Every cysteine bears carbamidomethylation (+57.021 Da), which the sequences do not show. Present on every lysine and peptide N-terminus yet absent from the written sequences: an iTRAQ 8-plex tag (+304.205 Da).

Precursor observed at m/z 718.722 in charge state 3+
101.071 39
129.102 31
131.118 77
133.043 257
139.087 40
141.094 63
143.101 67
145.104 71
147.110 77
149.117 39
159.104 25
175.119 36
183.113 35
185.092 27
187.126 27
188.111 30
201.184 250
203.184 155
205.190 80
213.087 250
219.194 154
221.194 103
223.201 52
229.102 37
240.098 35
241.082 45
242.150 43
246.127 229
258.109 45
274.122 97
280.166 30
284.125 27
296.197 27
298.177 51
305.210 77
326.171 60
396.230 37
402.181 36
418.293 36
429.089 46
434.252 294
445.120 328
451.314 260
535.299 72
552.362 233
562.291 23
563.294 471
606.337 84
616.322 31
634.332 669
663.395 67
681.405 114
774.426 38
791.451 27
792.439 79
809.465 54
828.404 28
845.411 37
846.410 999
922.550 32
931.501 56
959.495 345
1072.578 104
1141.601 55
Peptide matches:
- EEAPDILCLQETK: 0.99
Modified residues: only the fixed ones; Explained intensity: 71%; Source protein: DNA repair nuclease/redox regulator APEX1 (Apex1, P43138); Neutral mass: 2153.144 Da
Assignments:
| m/z | ion |
|---|---|
| 101.071 | imm(Q) |
| 133.043 | imm(C(cam)) |
| 185.092 | int. PD-CO |
| 213.087 | int. PD |
| 240.098 | int. QE-H2O |
| 242.150 | int. LQ |
| 246.127 | int. LC-CO |
| 258.109 | int. QE |
| 274.122 | int. LC |
| 284.125 | int. APD |
| 305.210 | intact tag |
| 326.171 | int. PDI |
| 396.230 | y4-H2O^2 |
| 402.181 | int. CLQ |
| 434.252 | b1 |
| 451.314 | y1 |
| 535.299 | a2 |
| 552.362 | y2 |
| 563.294 | b2 |
| 606.337 | a3 |
| 616.322 | b3-H2O |
| 634.332 | b3 |
| 663.395 | y3-H2O |
| 681.405 | y3 |
| 791.451 | y4-H2O |
| 792.439 | y4-NH3 |
| 809.465 | y4 |
| 828.404 | b5-H2O |
| 846.410 | b5 |
| 922.550 | y5 |
| 931.501 | a6 |
| 959.495 | b6 |
| 1072.578 | b7 |

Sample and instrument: Sample from Rattus rattus. The sample: material: INS-1E insulinoma cells; strain: INS-1E. The digesting enzyme was trypsin. The instrument in this experiment was LTQ Orbitrap Velos; ions were fragmented by HCD.